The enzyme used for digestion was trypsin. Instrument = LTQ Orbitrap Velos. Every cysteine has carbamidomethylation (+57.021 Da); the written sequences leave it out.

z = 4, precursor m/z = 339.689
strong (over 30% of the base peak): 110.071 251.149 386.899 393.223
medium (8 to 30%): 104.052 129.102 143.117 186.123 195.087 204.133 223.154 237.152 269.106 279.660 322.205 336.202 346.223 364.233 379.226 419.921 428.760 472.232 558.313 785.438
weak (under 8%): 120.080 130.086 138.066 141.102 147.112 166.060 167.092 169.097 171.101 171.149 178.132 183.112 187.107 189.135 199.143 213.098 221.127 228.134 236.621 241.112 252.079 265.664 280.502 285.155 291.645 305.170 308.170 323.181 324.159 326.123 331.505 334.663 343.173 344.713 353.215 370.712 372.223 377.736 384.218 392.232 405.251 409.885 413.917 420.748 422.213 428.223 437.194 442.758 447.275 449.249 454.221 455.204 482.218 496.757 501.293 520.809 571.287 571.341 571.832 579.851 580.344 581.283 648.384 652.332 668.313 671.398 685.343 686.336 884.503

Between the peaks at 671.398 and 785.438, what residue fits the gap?
That is a gap of 114.040, so it matches asparagine (N) (residue mass 114.043).

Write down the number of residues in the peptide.
12 amino acid residues.

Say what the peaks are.
y1 +K (147.11); y2 +G (204.13); y3^2 +H (171.10); y4 +M (472.23); y4^2 (236.62); y6 +NV (685.34); y6^2 (343.17); y8^2 +GL (428.22); y9^2 +H (496.76); y9^3 (331.51); b2 +HL (251.15); b3 +L (364.23); b4 +H (501.29); b5 +G (558.31); b5^2 (279.66); b6 +L (671.40); b6^2 (336.20); b7 +N (785.44); b7^2 (393.22); b8 +V (884.50); b8^2 (442.76); y1-18 (129.10); y1-17 (130.09); y2-18 (186.12); y2-17 (187.11); y3-18 (323.18); y4-18 (454.22); y4-17 (455.20); y6-17 (668.31); y6-17^2 (334.66); b3-18 (346.22); b7-18^2 (384.22); a2 (223.15); internal HG-28 (167.09); internal HG (195.09); internal LN (228.13); internal MH-28 (241.11); internal MH (269.11); internal GLN (285.16); internal LHG (308.17); internal HGLN (422.21); internal NVMH (482.22); imm(M) (104.05); imm(H) (110.07)

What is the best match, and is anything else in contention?
- HLLHGLNVMHGK, confident

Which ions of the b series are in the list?
b2, b3, b4, b5, b6, b7 and b8.